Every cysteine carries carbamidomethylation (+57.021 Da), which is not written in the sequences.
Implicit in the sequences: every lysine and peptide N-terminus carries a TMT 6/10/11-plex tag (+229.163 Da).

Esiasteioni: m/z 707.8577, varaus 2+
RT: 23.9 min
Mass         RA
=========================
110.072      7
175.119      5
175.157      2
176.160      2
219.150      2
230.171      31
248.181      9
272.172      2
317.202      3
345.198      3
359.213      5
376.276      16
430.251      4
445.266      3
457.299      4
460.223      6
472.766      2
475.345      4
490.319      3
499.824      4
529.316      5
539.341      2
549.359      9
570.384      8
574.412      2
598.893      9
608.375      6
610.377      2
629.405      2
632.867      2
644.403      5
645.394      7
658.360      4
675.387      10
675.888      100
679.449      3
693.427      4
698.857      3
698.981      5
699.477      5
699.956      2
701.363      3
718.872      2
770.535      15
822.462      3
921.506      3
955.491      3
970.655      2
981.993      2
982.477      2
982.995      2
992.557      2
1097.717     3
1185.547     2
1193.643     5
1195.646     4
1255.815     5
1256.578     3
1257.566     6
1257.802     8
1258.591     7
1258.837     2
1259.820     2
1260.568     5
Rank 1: DDASCFGGK
How sure: probable, 90%
Modifications: only the fixed ones
Chemical formula: C54[13C]8H97N13[15N]2O20S
Calculated monoisotopic mass: 1413.6964 Da
Precursor mass error: +3.1 ppm
Backbone bonds with an ion: 4 of 8
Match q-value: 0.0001
Observed mass: 1413.701 Da
Order not fixed by the main ion series: A3-F6
Assigned peaks:
230.171: cleaved tag
317.202: a1
345.198: b1
376.276: y1
460.223: b2
490.319: y3
698.857: precursor-H2O++
955.491: y7

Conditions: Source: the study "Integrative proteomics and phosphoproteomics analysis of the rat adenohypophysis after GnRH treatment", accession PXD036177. Species: Rattus norvegicus. Experimental condition: material: adenohypophysis; multiplexed conditions: negative control and GnRH (gonadorelin) treated. Digest: trypsin. Mass spectrometer: Q Exactive HF. Fragmentation method: HCD.